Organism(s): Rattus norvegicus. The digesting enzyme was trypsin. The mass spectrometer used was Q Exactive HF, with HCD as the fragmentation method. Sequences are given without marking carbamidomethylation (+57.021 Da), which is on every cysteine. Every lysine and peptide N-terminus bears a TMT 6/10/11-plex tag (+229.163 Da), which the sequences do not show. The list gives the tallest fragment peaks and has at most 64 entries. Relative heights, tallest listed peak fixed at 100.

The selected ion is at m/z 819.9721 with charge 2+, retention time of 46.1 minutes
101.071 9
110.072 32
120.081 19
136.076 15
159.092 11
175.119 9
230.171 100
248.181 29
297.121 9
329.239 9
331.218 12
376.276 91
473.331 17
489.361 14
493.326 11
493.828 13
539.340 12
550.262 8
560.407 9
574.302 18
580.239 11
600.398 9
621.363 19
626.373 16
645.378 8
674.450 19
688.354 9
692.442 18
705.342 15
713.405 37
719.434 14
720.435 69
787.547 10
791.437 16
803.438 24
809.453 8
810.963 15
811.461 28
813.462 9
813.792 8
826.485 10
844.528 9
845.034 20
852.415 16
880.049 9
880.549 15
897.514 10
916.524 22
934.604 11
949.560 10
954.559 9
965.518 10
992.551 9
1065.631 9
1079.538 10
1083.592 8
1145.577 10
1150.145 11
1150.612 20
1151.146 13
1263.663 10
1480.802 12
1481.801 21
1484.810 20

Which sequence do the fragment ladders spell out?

The precursor ion (m/z 819.9721, charge 2+) has a neutral mass of 1637.930 Da.

y ions in order from the C-terminus, measured from water plus a proton (19.018):
y1 376.276: +357.258 = K(+229.16)
y2 489.361: +113.085 = L/I
y3 560.407: +71.046 = A
y4 674.450: +114.043 = N
y6 934.604: +260.154 = a gap, perhaps F + L/I
y7 1065.631: +131.027 = M
Mass difference, last y ion to MH+: 573.31 = unidentified residues

The b series goes from the N-terminus, and its starting value is a proton (1.007):
b1 331.218: +330.211 = T with the terminal +229.16
b3 574.302: +243.084 = a gap, perhaps D + Q, or E + N, or G + W
b4 705.342: +131.040 = M
b5 852.415: +147.073 = F
b7 1079.538: +227.123 = a gap, perhaps A + R, or L/I + N, or Q + V
b9 1263.663: +184.125 = a gap, perhaps A + L/I
Remaining mass between the last b ion and MH+ - H2O: 357.26 = K(+229.16)

Across the two ladders, b 852.415 to the complement of y 674.450: 113.08 = L/I

That gives T<gap 243.084>MFLNALK; these steps do not settle the rest. I and L are not distinguished.

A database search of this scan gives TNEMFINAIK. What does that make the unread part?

NE weighs 243.086, for the gap of 243.084.
Its calculated mass is 1637.922 Da, and the precursor gives 1637.930.

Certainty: near certain
Peak assignments:
  230.17 cleaved tag
  376.28 y1
  811.46 prec-NH3++
  120.08 imm. F
  674.45 y4
  574.30 b3
  852.42 b5
  810.96 prec-H2O++
  705.34 b4
  489.36 y2
  331.22 b1
  934.60 y6
  1079.54 b7
  1263.66 b9
  1065.63 y7
  560.41 y3